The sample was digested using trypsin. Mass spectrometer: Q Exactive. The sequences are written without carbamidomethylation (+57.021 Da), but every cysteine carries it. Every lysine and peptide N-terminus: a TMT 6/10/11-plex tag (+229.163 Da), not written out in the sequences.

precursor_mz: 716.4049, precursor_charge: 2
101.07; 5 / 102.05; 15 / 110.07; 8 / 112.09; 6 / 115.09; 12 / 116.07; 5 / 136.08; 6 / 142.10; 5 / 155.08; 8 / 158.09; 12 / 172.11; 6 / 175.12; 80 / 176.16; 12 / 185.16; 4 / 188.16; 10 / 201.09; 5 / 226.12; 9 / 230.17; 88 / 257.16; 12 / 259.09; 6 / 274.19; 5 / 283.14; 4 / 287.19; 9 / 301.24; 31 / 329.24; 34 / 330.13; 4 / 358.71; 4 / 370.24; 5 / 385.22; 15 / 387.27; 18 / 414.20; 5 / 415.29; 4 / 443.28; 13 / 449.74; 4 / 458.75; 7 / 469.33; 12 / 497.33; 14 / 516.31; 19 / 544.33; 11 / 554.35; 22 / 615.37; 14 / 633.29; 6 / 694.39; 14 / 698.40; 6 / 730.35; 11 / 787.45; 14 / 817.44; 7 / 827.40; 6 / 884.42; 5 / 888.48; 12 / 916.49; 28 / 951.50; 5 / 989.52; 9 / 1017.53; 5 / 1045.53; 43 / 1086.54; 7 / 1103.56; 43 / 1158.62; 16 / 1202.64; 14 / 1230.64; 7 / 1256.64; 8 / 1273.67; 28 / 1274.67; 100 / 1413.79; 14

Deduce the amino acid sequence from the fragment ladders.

Neutral mass 1430.795 Da (precursor m/z 716.4049, 2+).

The y ladder begins at 19.018 (water plus a proton) and is read from the C-terminus:
y1 175.12: +156.10 = R
y2 274.19: +99.07 = V
y3 387.27: +113.08 = L/I
y4 516.31: +129.04 = E
y? 817.44: +301.13 = a gap that this step does not resolve
y? 888.48: +71.04 = A
y? 989.52: +101.04 = T
y? 1103.56: +114.04 = N
How far from the last y ion to MH+? 328.24 = V with the terminal +229.16

b ladder as read from the N-terminus, with a proton (1.007) as the base:
b1 329.24: +328.23 = V with the terminal +229.16
b2 443.28: +114.04 = N
b3 544.33: +101.05 = T
b4 615.37: +71.04 = A
b6 787.45: +172.08 = a gap that could be A + T
b7 916.49: +129.04 = E
b8 1045.53: +129.04 = E
b9 1158.62: +113.09 = L/I
MH+ - H2O - last b ion: 255.17 = a gap that could be R + V

Result: VNTA<gap 172.08>EELVR, incomplete where a mass is shown. L stands for leucine or isoleucine, which have the same mass.

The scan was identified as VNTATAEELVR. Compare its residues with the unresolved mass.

172.08: TA, 172.085 by calculation
Calculated mass 1430.793 Da; observed 1430.795 Da.

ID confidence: firm, 99%
What each peak is: 175.12 y1 +R | 274.19 y2 +V | 387.27 y3 +L | 516.31 y4 +E | 817.44 y7 +TAE | 888.48 y8 +A | 989.52 y9 +T | 1103.56 y10 +N | 329.24 b1 +V | 443.28 b2 +N | 544.33 b3 +T | 615.37 b4 +A | 787.45 b6 +TA | 916.49 b7 +E | 1045.53 b8 +E | 1158.62 b9 +L | 158.09 y1-NH3 | 257.16 y2-NH3 | 370.24 y3-NH3 | 1086.54 y10-NH3 | 698.40 b5-H2O | 301.24 a1 | 415.29 a2 | 1017.53 a8 | 201.09 internal AE | 259.09 internal EE | 330.13 internal AEE | 102.05 imm E | 112.09 imm R-NH3 | 230.17 intact tag